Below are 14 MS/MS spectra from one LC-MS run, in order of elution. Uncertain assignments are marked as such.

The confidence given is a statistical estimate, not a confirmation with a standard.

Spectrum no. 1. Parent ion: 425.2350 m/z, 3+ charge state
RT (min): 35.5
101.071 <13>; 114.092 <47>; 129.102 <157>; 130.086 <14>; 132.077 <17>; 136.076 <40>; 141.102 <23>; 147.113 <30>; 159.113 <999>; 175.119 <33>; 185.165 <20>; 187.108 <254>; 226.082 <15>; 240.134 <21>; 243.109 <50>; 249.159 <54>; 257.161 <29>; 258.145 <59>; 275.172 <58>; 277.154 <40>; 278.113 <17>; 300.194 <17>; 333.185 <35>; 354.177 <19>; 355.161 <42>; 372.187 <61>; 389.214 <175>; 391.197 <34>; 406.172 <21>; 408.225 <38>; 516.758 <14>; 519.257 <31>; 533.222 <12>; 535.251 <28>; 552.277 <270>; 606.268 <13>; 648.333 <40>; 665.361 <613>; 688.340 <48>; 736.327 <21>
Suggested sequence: LKSEKPTWER [0.90]
Modified residues: none
Monoisotopic mass: 1272.6826 Da
Mass error: +0.4 ppm
Share of listed intensity explained: 3%
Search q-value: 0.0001
Measured neutral mass: 1272.683 Da
Peaks accounted for: y1 = 175.119, y8^2+ = 516.758, y5 = 688.340

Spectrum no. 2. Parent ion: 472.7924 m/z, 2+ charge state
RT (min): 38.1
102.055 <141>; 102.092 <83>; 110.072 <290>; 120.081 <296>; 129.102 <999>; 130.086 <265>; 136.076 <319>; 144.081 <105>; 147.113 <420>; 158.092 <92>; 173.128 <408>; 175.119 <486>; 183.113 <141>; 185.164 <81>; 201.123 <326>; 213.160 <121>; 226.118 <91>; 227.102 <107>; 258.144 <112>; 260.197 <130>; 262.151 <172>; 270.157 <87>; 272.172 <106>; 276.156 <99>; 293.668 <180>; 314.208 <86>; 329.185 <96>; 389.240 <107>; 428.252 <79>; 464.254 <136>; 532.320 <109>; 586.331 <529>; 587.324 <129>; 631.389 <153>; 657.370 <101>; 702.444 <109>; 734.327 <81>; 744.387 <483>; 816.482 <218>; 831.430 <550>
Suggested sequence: KNTLVLEK [0.90]; alternatively KNIVTLEK [0.05]
Modified residues: none
Monoisotopic mass: 943.5702 Da
Mass error: +0.0 ppm
Share of listed intensity explained: 30%
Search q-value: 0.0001
Measured neutral mass: 943.570 Da
Peaks accounted for for the first candidate: E immonium = 102.055, y1-H2O = 129.102, y1-NH3 = 130.086, y1 = 147.113, b2-NH3 = 226.118, y2-H2O = 258.144, y2 = 276.156, y3 = 389.240, y6 = 702.444, y7 = 816.482

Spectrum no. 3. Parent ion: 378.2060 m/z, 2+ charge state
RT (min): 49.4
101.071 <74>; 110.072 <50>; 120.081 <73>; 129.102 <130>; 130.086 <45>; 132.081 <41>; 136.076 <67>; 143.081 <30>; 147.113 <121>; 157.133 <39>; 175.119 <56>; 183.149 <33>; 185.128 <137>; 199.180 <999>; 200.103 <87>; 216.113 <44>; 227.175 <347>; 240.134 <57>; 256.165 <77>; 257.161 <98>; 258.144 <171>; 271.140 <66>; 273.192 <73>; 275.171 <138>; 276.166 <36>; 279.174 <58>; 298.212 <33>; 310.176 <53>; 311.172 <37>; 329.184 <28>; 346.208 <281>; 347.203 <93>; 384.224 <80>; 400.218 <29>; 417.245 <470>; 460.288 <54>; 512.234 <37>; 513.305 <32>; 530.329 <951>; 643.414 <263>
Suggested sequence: (-17.03)-QSPLATR [0.90]
Modified residues: cyclisation to pyroglutamate on the N-terminus
Monoisotopic mass: 754.3974 Da
Mass error: +0.1 ppm
Share of listed intensity explained: 7%
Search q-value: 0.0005
Measured neutral mass: 754.397 Da
Peaks accounted for: Q immonium = 101.071, y1 = 175.119, y2 = 276.166, y5^2+ = 279.174, y3 = 347.203, y4 = 460.288

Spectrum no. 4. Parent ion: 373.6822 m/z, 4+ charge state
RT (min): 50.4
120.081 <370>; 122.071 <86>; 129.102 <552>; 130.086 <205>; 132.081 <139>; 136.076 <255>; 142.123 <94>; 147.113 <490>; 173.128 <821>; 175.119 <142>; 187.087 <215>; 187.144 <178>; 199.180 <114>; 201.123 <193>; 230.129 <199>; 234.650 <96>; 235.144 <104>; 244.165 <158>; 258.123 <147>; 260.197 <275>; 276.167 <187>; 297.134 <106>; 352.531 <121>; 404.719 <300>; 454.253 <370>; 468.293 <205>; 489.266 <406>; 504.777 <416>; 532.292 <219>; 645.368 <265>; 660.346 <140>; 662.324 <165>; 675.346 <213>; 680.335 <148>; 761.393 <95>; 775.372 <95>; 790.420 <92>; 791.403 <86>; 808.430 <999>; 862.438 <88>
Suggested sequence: no confident match
Measured neutral mass: 1490.700 Da

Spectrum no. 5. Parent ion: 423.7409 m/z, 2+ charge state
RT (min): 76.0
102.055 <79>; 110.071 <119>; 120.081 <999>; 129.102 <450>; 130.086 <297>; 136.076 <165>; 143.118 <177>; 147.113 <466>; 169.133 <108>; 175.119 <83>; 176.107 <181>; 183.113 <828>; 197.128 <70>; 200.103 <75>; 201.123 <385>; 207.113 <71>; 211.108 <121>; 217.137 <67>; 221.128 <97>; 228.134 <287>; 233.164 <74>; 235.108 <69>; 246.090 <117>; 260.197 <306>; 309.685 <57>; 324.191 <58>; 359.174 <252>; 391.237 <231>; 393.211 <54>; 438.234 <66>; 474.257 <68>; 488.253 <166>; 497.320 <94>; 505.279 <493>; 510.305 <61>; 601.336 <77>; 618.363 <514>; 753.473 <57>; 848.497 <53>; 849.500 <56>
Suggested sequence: EVLNMLK [0.99]
Modified residues: none
Monoisotopic mass: 845.4681 Da
Mass error: -1.0 ppm
Share of listed intensity explained: 55%
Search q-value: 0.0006
Measured neutral mass: 845.467 Da
Peaks accounted for: a1 = 102.055, y1-H2O = 129.102, y1-NH3 = 130.086, y1 = 147.113, a2 = 201.123, b2-H2O = 211.108, int LN = 228.134, int NM = 246.090, y2 = 260.197, y5^2+ = 309.685, b3-H2O = 324.191, int LNM = 359.174, y3 = 391.237, b4-H2O = 438.234, y4-NH3 = 488.253, y4 = 505.279, y5-NH3 = 601.336, y5 = 618.363

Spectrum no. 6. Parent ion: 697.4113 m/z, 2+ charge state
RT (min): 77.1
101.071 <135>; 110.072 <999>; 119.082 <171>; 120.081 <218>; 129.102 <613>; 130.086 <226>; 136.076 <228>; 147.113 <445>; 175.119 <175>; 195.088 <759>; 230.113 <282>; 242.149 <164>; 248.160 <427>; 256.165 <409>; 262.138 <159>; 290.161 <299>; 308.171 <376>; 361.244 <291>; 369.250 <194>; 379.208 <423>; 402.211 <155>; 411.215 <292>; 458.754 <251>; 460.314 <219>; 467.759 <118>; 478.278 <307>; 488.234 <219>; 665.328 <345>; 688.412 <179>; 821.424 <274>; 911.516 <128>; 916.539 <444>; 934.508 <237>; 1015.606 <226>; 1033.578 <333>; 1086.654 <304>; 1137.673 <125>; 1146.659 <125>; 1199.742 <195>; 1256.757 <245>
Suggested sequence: HGLAVGANTIVLTK [0.99]
Modified residues: none
Monoisotopic mass: 1392.8089 Da
Mass error: -0.6 ppm
Share of listed intensity explained: 76%
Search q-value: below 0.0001
Measured neutral mass: 1392.808 Da
Peaks accounted for: H immonium = 110.072, y1-H2O = 129.102, y1-NH3 = 130.086, y1 = 147.113, b2 = 195.088, int GLA = 242.149, y2 = 248.160, b3-H2O = 290.161, b3 = 308.171, y3 = 361.244, b4 = 379.208, b9-H2O^2+ = 402.211, b9^2+ = 411.215, b10-H2O^2+ = 458.754, y4 = 460.314, b10^2+ = 467.759, b5 = 478.278, prec-H2O^2+ = 688.412, b9 = 821.424, y9 = 916.539, b10 = 934.508, y10 = 1015.606, b11 = 1033.578, y11 = 1086.654, b12 = 1146.659, y12 = 1199.742, y13 = 1256.757

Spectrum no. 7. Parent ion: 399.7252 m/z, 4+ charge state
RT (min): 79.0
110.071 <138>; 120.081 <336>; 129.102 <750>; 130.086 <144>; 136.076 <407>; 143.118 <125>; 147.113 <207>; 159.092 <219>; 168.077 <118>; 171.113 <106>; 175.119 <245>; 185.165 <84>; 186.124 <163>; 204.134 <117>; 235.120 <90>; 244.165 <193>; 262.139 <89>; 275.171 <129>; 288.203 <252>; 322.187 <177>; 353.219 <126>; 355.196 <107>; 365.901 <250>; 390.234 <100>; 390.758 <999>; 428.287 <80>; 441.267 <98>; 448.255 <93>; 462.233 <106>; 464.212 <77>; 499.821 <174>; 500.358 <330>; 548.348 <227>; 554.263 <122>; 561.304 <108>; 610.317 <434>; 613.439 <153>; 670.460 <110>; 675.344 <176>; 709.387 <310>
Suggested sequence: INVKFDAVVGYKDK [0.90]
Modified residues: none
Monoisotopic mass: 1594.8719 Da
Mass error: -0.1 ppm
Share of listed intensity explained: 38%
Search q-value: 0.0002
Measured neutral mass: 1594.872 Da
Peaks accounted for: F immonium = 120.081, y1-H2O = 129.102, y1-NH3 = 130.086, Y immonium = 136.076, y1 = 147.113, y2 = 262.139, y6^2+ = 355.196, y3 = 390.234, int VGYK = 448.255, int KFDA = 462.233, int GYKD = 464.212, y5 = 610.317, y6 = 709.387

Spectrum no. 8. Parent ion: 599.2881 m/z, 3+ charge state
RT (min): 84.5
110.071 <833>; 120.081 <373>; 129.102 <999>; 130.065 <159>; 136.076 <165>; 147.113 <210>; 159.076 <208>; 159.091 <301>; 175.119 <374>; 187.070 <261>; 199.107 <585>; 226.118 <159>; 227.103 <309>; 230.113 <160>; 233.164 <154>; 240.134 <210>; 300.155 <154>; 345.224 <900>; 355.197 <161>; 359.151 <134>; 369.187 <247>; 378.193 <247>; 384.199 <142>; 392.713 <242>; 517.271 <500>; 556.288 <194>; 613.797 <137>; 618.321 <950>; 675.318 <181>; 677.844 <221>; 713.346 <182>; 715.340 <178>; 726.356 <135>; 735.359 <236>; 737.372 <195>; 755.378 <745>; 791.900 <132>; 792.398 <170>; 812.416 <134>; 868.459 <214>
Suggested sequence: GELFWDDGQSKDTVAK [0.90]
Modified residues: none
Monoisotopic mass: 1794.8424 Da
Mass error: +0.0 ppm
Share of listed intensity explained: 22%
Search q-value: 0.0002
Measured neutral mass: 1794.842 Da
Peaks accounted for: F immonium = 120.081, y1-H2O = 129.102, y1 = 147.113, a2 = 159.076, W immonium = 159.091, b2 = 187.070, b3 = 300.155, y12^2+ = 675.318

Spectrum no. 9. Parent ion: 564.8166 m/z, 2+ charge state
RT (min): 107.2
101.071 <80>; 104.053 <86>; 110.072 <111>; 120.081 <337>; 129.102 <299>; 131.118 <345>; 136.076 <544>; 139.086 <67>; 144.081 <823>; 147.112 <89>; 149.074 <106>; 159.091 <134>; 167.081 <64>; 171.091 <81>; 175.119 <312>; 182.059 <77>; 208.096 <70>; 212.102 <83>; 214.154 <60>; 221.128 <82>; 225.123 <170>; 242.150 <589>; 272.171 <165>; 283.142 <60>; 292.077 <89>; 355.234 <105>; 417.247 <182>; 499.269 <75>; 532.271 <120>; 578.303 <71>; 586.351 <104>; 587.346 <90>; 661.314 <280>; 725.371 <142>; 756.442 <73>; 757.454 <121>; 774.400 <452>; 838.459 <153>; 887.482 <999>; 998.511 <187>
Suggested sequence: LQLLEDLER [0.99]
Modified residues: none
Monoisotopic mass: 1127.6186 Da
Mass error: +0.0 ppm
Share of listed intensity explained: 45%
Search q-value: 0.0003
Measured neutral mass: 1127.619 Da
Peaks accounted for: Q immonium = 101.071, y1 = 175.119, a2 = 214.154, b2-NH3 = 225.123, b2 = 242.150, b3 = 355.234, y3 = 417.247, y8-H2O^2+ = 499.269, y4 = 532.271, y5 = 661.314, y6 = 774.400, y7 = 887.482, y8-NH3 = 998.511

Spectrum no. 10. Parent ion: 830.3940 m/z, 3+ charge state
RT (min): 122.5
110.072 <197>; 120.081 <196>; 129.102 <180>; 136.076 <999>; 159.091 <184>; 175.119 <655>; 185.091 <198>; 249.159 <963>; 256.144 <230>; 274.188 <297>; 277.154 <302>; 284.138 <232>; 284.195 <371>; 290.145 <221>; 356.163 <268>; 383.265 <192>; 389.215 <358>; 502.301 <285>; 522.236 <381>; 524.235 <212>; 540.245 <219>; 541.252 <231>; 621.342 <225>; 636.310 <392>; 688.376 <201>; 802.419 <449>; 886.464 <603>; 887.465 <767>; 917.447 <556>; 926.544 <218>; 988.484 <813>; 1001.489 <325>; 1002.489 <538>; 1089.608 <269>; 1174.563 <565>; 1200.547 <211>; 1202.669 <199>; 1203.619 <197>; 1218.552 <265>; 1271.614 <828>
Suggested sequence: YLTLTHNC(+57.02)NTPWADNWLVDR [0.99]
Modified residues: carbamidomethylation on C8
Monoisotopic mass: 2488.1594 Da
Mass error: +0.3 ppm
Share of listed intensity explained: 59%
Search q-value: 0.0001
Measured neutral mass: 2488.160 Da
Peaks accounted for: H immonium = 110.072, Y immonium = 136.076, W immonium = 159.091, y1 = 175.119, a2 = 249.159, int PW-CO = 256.144, b2 = 277.154, int PW = 284.138, y2 = 290.145, y3 = 389.215, y4 = 502.301, y10^2+ = 636.310, y5 = 688.376, y6 = 802.419, y7 = 917.447, y8 = 988.484, y9 = 1174.563, b10-H2O = 1200.547, b10 = 1218.552, y10 = 1271.614

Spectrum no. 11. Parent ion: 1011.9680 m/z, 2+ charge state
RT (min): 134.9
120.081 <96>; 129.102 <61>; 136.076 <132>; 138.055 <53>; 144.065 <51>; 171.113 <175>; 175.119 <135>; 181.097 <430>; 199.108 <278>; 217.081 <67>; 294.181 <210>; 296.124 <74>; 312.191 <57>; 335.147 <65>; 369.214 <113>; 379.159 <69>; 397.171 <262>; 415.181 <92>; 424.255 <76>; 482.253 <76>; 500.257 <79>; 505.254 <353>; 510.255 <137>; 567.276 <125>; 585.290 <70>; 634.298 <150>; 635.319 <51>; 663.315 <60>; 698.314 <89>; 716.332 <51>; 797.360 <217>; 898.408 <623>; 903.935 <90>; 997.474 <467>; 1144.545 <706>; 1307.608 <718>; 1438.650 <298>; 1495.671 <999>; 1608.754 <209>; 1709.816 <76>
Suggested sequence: DTPTLGMYFVTYEGLC(+57.02)R [0.99]
Modified residues: carbamidomethylation on C16
Monoisotopic mass: 2021.9227 Da
Mass error: -0.6 ppm
Share of listed intensity explained: 95%
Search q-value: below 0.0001
Measured neutral mass: 2021.921 Da
Peaks accounted for: F immonium = 120.081, Y immonium = 136.076, int LG = 171.113, y1 = 175.119, int TP-H2O = 181.097, int TP = 199.108, b2 = 217.081, int PTL-H2O = 294.181, b3-H2O = 296.124, int PTL = 312.191, y2 = 335.147, int PTLG = 369.214, b4-H2O = 397.171, b4 = 415.181, int PTLGM = 500.257, y4 = 505.254, b5-H2O = 510.255, b6-H2O = 567.276, b6 = 585.290, y5 = 634.298, int PTLGMY = 663.315, b7-H2O = 698.314, b7 = 716.332, y6 = 797.360, y7 = 898.408, y15^2+ = 903.935, y8 = 997.474, y9 = 1144.545, y10 = 1307.608, y11 = 1438.650, y12 = 1495.671, y13 = 1608.754, y14 = 1709.816

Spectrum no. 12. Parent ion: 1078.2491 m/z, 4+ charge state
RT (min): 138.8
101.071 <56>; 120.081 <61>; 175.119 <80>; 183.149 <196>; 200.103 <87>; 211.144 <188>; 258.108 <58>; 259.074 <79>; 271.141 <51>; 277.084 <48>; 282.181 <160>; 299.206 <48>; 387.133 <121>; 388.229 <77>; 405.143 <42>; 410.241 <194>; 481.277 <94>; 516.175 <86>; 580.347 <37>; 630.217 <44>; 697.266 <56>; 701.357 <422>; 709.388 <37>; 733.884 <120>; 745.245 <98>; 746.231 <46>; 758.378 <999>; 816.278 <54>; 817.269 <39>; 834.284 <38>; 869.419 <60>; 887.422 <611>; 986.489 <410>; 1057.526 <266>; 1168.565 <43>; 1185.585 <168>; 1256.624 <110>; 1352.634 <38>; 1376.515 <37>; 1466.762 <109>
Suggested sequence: EM(+15.99)QENDASMQNVVFDYLHATAFQGTPLAQAVEGPSENVR [0.90]
Modified residues: oxidation on M2
Monoisotopic mass: 4308.9692 Da
Mass error: -0.4 ppm
Share of listed intensity explained: 95%
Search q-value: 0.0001
Measured neutral mass: 4308.967 Da
Peaks accounted for: Q immonium = 101.071, F immonium = 120.081, y1 = 175.119, int PL-CO = 183.149, int AQ = 200.103, int PL = 211.144, int QE = 258.108, b2-H2O = 259.074, int AQA = 271.141, b2 = 277.084, int PLA = 282.181, b3-H2O = 387.133, y3 = 388.229, b3 = 405.143, int PLAQ = 410.241, int PLAQA = 481.277, b4-H2O = 516.175, int PLAQAV = 580.347, b5-H2O = 630.217, y6 = 701.357, y14^2+ = 733.884, b6-H2O = 745.245, b6-NH3 = 746.231, y7 = 758.378, b7-H2O = 816.278, b7-NH3 = 817.269, y8 = 887.422, y9 = 986.489, y10 = 1057.526, y11-NH3 = 1168.565, y11 = 1185.585, y12 = 1256.624, b12-NH3 = 1376.515, y14 = 1466.762

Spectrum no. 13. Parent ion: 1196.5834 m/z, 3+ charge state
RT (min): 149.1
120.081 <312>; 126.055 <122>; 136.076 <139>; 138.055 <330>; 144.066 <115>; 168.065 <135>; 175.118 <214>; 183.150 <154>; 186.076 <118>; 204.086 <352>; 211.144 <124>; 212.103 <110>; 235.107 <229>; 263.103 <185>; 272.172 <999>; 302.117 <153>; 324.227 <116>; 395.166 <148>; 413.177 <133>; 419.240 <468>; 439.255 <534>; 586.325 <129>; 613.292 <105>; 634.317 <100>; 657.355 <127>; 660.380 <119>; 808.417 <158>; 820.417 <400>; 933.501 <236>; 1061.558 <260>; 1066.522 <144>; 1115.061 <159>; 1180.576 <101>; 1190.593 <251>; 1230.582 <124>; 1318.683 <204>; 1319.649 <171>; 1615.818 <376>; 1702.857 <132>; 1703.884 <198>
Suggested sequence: DFFPLLDFAYMPNNSLSPSLQEQLC(+57.02)QLFPR [0.90]
Modified residues: carbamidomethylation on C25
Monoisotopic mass: 3586.7265 Da
Mass error: +0.5 ppm
Share of listed intensity explained: 71%
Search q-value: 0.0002
Measured neutral mass: 3586.728 Da
Peaks accounted for: F immonium = 120.081, Y immonium = 136.076, y1 = 175.118, int PL-CO = 183.150, int PL = 211.144, int PN = 212.103, a2 = 235.107, b2 = 263.103, y2 = 272.172, int PLL = 324.227, int PNNS = 413.177, y3 = 419.240, int PLLD = 439.255, int PLLDF = 586.325, int PNNSLS = 613.292, int PLLDFA = 657.355, y5 = 660.380, y13^2+ = 808.417, y6 = 820.417, y7 = 933.501, y8 = 1061.558, b9 = 1066.522, y9 = 1190.593, y13 = 1615.818, y14 = 1702.857

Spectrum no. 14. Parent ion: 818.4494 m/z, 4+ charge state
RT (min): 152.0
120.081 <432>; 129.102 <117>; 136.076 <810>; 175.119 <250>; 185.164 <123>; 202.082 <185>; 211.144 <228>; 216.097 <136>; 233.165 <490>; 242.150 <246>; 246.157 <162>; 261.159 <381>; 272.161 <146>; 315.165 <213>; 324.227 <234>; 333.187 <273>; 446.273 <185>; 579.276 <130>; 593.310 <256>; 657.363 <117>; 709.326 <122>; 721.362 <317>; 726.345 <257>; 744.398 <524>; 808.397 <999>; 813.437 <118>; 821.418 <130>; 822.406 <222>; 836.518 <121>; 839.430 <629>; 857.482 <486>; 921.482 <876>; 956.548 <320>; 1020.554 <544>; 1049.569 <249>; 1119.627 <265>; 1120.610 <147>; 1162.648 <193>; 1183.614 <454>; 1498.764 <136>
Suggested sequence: LFYTSNIPIILQSALVSNLYVISQM(+15.99)LSAR [0.99]
Modified residues: oxidation on M25
Monoisotopic mass: 3269.7734 Da
Mass error: -1.5 ppm
Share of listed intensity explained: 91%
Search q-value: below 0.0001
Measured neutral mass: 3269.768 Da
Peaks accounted for: F immonium = 120.081, Y immonium = 136.076, y1 = 175.119, int SN = 202.082, int IP = 211.144, int QS = 216.097, a2 = 233.165, int LQ = 242.150, y2 = 246.157, b2 = 261.159, int SAL = 272.161, int SNI = 315.165, int IPI = 324.227, y3 = 333.187, y4 = 446.273, y5 = 593.310, y6-CH4SO = 657.363, b6-NH3 = 709.326, y6 = 721.362, b6 = 726.345, y7-CH4SO = 744.398, y7 = 808.397, b7-H2O = 821.418, b7-NH3 = 822.406, b7 = 839.430, y8-CH4SO = 857.482, y8 = 921.482, y9-CH4SO = 956.548, y9 = 1020.554, b9 = 1049.569, b10 = 1162.648, y10 = 1183.614

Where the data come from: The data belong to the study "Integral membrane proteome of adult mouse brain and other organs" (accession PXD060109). Source organism: Mus musculus. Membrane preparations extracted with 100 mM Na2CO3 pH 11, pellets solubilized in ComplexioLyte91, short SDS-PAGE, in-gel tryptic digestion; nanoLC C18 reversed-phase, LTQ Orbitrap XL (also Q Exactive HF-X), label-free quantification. The proteins underwent trypsin digestion.